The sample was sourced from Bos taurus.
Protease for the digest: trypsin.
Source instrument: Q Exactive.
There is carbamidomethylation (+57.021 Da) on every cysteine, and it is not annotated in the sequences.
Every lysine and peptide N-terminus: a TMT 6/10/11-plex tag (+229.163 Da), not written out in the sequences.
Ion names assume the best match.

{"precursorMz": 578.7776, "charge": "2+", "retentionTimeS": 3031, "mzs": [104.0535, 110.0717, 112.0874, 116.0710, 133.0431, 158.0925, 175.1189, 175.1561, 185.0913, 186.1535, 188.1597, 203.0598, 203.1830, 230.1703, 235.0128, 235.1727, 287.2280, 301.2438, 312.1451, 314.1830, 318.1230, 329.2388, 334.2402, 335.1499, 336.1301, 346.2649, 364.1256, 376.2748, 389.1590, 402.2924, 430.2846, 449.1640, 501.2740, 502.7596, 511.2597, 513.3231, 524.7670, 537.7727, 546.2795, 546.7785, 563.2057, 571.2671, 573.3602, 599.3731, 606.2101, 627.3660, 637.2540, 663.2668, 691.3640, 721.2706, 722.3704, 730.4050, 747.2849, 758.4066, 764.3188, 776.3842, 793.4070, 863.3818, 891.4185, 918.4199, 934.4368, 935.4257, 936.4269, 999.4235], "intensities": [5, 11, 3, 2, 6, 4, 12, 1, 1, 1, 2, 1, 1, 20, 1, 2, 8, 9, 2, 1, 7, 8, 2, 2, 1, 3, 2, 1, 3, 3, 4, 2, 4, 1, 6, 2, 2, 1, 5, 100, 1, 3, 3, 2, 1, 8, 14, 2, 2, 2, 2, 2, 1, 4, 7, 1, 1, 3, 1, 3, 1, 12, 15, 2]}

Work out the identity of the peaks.
  175.1189 y1
  335.1499 y2
  329.2388 b1
  430.2846 b2
  691.3640 b4
  158.0925 y1-NH3
  318.1230 y2-NH3
  449.1640 y3-NH3
  563.2057 y4-NH3
  663.2668 y5-CH4SO
  764.3188 y6-CH4SO
  513.3231 b3-CH4SO
  627.3660 b4-CH4SO
  758.4066 b5-CH4SO
  301.2438 a1
  402.2924 a2
  546.7785 precursor-CH4SO 2+
  104.0535 Imm-M
  112.0874 Imm-R-NH3
  133.0431 Imm-C(cam)
  230.1703 cleaved tag

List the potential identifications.
VTM[+15.9949]NMCR (near certain, 99%)

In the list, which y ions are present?
y1 and y2.